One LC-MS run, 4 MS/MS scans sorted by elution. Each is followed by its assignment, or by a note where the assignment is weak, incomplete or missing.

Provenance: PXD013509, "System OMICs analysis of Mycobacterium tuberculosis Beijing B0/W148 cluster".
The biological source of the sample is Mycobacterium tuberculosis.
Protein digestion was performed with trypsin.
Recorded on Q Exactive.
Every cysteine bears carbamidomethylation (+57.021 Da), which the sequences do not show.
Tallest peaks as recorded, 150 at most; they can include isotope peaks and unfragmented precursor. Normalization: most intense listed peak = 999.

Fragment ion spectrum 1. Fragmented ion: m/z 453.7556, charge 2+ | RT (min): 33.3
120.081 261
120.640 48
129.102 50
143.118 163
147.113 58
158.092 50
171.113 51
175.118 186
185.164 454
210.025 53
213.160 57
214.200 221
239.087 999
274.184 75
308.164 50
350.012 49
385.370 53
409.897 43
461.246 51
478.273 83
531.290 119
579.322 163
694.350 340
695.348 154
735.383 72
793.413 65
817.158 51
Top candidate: LVDTFGVR
Reliability: secure
Mods: none
Monoisotopic mass: 905.4971 Da
Bonds covered: 6 of 7
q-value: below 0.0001
Identified fragments: immonium F (120.081), y1-NH3 (158.092), y1 (175.118), a2 (185.164), b2 (213.160), y2 (274.184), y4-NH3 (461.246), y4 (478.273), y5 (579.322), y6 (694.350), y6 M+1 (695.348), y7 (793.413)

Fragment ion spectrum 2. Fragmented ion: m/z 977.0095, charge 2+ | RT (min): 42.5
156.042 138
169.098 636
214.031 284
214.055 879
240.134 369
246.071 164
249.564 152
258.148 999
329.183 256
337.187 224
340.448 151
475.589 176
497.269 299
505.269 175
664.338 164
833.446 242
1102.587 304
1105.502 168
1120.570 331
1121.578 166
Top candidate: ADIQHVLNGATPPAAPAAPAA
Reliability: probable
Mods: none
Monoisotopic mass: 1952.0116 Da
Bonds covered: 4 of 20
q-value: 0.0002
Identified fragments: y3-H2O (240.134), y4 (329.183), internal-PPAA (337.187), y6 (497.269), b6 (664.338), y10 (833.446), b11 (1120.570), b11 M+1 (1121.578)

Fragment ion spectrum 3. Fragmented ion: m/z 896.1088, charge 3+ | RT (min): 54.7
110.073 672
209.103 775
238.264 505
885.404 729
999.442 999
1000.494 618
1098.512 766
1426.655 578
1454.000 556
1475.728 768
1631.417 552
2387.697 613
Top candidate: HAVAEYDVNVIGLTLSENQYAHDK
Reliability: uncertain
Identified fragments: immonium H (110.073), b2 (209.103), b8 (885.404), b9 (999.442), b10 (1098.512), y13 (1475.728)

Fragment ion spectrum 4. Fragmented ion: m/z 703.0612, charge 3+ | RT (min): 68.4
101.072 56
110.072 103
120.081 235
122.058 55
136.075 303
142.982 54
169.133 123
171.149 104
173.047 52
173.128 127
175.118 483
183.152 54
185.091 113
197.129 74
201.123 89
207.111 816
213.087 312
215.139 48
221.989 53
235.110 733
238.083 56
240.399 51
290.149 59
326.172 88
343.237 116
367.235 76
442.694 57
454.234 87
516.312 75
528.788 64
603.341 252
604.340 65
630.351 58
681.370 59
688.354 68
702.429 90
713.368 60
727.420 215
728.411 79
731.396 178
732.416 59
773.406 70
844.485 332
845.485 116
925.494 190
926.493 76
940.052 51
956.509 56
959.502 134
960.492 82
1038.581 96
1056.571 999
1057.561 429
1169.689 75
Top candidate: MLRPGGVVDLLTQPGGLLDR
Reliability: probable
Mods: none
Monoisotopic mass: 2106.1619 Da
Bonds covered: 9 of 19
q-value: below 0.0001
Identified fragments: immonium Q (101.072), y1 (175.118), b3++ (201.123), y2 (290.149), y4 (516.312), y6 (630.351), y7 (727.420), b9 (925.494), b9 M+1 (926.493), y9 (956.509), b10 (1038.581)